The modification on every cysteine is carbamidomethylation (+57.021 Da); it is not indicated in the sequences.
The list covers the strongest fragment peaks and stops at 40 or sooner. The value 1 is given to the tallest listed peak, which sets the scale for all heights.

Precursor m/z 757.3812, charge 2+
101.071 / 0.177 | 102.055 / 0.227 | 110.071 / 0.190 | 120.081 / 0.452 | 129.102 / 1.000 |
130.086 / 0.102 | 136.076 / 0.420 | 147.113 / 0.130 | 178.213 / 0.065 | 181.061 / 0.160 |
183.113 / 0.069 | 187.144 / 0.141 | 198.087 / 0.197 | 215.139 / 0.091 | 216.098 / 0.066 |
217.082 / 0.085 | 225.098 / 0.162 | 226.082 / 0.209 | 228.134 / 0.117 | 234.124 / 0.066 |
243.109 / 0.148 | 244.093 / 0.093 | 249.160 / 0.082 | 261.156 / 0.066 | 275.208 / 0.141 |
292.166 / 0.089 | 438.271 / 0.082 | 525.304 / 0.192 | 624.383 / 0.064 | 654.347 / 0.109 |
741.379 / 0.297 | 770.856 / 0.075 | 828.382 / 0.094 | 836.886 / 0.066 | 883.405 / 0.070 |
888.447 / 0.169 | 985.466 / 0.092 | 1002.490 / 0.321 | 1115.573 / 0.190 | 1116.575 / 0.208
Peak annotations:
m/z 147.113: y1 +K
m/z 275.208: y2 +K
m/z 438.271: y3 +Y
m/z 525.304: y4 +S
m/z 654.347: y5 +E
m/z 741.379: y6 +S
m/z 888.447: y7 +F
m/z 1002.490: y8 +N
m/z 1115.573: y9 +L
m/z 129.102: y1-H2O
m/z 130.086: y1-NH3
m/z 985.466: y8-NH3
m/z 101.071: imm. Q
m/z 102.055: imm. E
m/z 120.081: imm. F
m/z 136.076: imm. Y
m/z 1116.575: y9 isotope
Candidate peptides:
- (+42.01)-N(+0.98)QILNFSESYKK - 85%
- (+42.01)-NQ(+0.98)ILNFSESYKK - 15%
Elemental formula: C68H104N16O23
Residues the ladder does not order: N1-I3

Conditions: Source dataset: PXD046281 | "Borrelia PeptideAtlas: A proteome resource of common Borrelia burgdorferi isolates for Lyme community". Material from Borreliella burgdorferi was analysed. Experimental condition: run type: fraction series; strain: B31-5A4; extract: total proteome, high pH reversed-phase fractionation; fraction: fraction 8.